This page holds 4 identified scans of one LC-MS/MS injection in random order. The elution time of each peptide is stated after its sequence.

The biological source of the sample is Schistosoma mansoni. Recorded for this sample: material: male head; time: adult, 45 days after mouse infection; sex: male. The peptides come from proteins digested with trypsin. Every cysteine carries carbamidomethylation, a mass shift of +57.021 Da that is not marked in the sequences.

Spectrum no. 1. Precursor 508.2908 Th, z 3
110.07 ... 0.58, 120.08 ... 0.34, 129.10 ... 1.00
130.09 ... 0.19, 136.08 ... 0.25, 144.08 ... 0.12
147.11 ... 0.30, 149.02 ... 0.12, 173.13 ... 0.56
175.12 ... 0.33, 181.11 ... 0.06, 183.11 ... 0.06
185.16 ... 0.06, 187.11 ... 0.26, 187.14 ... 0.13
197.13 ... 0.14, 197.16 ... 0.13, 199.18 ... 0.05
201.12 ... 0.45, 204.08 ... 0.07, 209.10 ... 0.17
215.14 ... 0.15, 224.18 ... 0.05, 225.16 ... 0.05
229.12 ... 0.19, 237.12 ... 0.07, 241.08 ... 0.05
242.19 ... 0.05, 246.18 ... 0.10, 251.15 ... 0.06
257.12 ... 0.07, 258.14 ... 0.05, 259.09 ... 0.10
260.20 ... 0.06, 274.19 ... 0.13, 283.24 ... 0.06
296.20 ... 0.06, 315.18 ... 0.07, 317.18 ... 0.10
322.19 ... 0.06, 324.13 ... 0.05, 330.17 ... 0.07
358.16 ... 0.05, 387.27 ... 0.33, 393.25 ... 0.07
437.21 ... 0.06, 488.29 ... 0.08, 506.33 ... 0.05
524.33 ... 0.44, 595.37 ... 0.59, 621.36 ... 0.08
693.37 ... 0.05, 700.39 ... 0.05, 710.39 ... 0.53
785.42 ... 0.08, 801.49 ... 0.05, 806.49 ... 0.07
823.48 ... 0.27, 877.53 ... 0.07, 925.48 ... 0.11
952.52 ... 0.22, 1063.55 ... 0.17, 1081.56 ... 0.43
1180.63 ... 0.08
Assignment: KLTVEEIDAHLVR (0.99)
Fragment matches:
y5+: 595.37
immonium H: 110.07
y6+: 710.39
y4+: 524.33
y9+: 1081.56
y3+: 387.27
y1+: 175.12
y7+: 823.48
y8+: 952.52
y9-H2O+: 1063.55
y2+: 274.19
y10+: 1180.63
internal TVE: 330.17
internal IDAH: 437.21
internal AHL: 322.19
internal DAH: 324.13
b2-H2O+: 224.18
b2+: 242.19
y6-NH3+: 693.37
b2-NH3+: 225.16
b6+: 700.39
internal VEE: 358.16
tR = 78.7 min

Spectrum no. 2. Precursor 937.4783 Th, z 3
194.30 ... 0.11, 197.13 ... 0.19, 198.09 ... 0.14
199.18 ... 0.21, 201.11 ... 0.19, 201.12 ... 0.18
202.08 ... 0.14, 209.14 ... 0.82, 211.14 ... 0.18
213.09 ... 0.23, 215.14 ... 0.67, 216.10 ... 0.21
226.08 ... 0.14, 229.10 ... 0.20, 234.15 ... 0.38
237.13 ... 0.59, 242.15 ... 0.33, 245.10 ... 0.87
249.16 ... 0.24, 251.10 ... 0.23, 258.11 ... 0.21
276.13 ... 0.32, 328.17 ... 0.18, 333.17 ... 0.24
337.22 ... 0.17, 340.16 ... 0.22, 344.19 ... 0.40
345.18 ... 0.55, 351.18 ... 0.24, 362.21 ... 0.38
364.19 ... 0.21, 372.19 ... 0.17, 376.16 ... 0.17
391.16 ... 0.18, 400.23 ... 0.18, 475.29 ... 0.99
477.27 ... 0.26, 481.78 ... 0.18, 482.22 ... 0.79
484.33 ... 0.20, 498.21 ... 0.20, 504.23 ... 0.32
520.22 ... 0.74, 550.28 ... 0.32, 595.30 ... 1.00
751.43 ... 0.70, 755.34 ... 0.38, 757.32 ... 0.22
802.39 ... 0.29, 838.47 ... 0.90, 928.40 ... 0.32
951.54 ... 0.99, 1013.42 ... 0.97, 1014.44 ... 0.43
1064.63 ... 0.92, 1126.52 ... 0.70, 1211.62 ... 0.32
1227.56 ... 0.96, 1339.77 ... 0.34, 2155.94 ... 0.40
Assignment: HVNMICGGSGITPM[Oxidation]FQLLSYILQSK (0.90)
Fragment matches:
b5+: 595.30
y4+: 475.29
y8+: 951.54
b10+: 1013.42
b12+: 1227.56
y9+: 1064.63
y7+: 838.47
internal PM[Oxidation]: 245.10
a2+: 209.14
b4+: 482.22
internal PM[Oxidation]FQ: 520.22
b11+: 1126.52
y6+: 751.43
internal IT: 215.14
b2+: 237.13
y3-NH3+: 345.18
y3-H2O+: 344.19
y2+: 234.15
y3+: 362.21
b6+: 755.34
y11+: 1339.77
internal QL: 242.15
internal FQ: 276.13
internal LLSY: 477.27
b3-H2O+: 333.17
b3+: 351.18
internal SY: 251.10
internal LSY: 364.19
internal QS: 216.10
b10-H2O++: 498.21
internal IT-H2O: 197.13
internal LS: 201.12
internal GGS: 202.08
internal QS-H2O: 198.09
tR = 210.4 min

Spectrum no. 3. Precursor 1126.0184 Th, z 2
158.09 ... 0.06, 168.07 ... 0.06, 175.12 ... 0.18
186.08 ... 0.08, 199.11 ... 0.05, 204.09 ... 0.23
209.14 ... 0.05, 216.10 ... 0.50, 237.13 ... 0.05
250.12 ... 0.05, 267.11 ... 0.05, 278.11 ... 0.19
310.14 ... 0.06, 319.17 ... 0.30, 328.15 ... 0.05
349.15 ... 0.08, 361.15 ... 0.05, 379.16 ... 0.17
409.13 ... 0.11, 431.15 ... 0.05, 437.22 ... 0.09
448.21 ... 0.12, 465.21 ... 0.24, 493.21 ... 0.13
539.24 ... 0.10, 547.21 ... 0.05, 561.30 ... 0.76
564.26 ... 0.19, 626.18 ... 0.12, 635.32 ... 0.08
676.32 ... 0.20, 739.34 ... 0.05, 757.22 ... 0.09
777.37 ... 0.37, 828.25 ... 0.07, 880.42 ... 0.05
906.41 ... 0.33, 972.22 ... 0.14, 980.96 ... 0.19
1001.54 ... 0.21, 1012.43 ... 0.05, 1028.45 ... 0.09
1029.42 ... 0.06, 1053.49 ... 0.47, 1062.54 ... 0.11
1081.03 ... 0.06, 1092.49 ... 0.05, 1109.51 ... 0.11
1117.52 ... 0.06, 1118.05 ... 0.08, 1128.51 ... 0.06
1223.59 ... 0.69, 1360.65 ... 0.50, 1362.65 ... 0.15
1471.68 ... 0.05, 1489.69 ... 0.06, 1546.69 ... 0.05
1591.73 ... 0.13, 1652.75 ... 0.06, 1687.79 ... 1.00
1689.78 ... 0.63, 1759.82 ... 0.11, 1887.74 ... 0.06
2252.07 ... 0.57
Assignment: TNYNAPTEHVAFETDIEGSR (0.99)
Fragment matches:
y15+: 1687.79
y5+: 561.30
y11+: 1223.59
b2+: 216.10
y12+: 1360.65
y9+: 1053.49
y7+: 777.37
y8+: 906.41
y3+: 319.17
a4+: 465.21
y6+: 676.32
internal NY: 278.11
b10++: 564.26
y1+: 175.12
b3+: 379.16
b4+: 493.21
y4+: 448.21
b10-H2O+: 1109.51
internal EHVA: 437.22
b9+: 1028.45
internal PTEHVA: 635.32
internal YNA: 349.15
y13+: 1489.69
y1-NH3+: 158.09
internal PTE-H2O: 310.14
b3-H2O+: 361.15
internal NY-CO: 250.12
b5-NH3+: 547.21
internal HV: 237.13
y13-H2O+: 1471.68
internal PT: 199.11
internal HV-CO: 209.14
internal PTE: 328.15
internal EH: 267.11
tR = 88.9 min

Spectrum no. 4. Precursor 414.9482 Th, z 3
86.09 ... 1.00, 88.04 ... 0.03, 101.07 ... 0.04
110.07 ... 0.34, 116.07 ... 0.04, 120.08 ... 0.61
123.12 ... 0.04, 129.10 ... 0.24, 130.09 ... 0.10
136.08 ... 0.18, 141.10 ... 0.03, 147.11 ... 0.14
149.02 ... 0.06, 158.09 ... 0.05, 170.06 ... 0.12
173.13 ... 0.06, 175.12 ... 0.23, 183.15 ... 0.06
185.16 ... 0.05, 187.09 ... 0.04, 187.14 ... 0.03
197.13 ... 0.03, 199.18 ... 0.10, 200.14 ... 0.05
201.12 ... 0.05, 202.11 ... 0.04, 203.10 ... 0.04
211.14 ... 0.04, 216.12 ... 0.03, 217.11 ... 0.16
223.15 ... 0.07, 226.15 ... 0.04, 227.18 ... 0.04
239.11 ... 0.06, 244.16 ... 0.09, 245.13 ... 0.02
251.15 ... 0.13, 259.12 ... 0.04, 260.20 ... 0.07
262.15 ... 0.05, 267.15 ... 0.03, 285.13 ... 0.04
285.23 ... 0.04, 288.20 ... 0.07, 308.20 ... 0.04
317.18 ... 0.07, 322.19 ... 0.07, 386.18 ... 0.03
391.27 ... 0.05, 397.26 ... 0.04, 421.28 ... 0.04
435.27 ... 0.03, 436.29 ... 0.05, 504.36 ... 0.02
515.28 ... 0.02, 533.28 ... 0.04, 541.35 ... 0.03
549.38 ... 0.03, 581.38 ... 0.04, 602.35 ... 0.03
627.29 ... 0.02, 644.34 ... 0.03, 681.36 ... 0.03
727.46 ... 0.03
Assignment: KPPLLLALHLK (0.99)
Fragment matches:
immonium H: 110.07
y1-H2O+: 129.10
y1+: 147.11
y1-NH3+: 130.09
y2+: 260.20
b4+: 436.29
y3+: 397.26
b2+: 226.15
y5+: 581.38
b5+: 549.38
tR = 88.6 min